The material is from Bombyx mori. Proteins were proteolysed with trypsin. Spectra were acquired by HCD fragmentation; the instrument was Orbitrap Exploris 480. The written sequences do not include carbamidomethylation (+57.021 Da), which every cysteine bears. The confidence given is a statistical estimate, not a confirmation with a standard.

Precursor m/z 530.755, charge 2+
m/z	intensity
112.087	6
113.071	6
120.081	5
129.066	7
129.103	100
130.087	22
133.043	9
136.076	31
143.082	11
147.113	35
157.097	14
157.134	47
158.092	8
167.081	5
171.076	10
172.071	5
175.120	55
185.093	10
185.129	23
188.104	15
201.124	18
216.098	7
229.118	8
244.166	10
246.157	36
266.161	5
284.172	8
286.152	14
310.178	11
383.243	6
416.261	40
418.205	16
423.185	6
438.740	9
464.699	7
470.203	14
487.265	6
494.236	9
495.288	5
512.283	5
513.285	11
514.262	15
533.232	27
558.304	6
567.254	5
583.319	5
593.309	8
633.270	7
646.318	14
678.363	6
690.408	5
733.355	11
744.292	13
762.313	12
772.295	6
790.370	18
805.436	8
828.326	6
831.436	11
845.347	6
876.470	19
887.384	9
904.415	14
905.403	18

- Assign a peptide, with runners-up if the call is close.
  GVNGSLN[Deamidated]GDAR (0.99)

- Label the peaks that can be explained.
  y(1) = 175.120 | y(2) = 246.157 | y(4) = 418.205 | y(5) = 533.232 | y(6) = 646.318 | y(7) = 733.355 | y(8) = 790.370 | y(9) = 904.415 | b(2) = 157.097 | y(1)-17 = 158.092 | y(9)-17 = 887.384 | a(2) = 129.103 | imm R-17 = 112.087

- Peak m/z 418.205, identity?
  For m/z 418.205, the assignment is y(4): the last 4 residues (GDAR), charge 1+.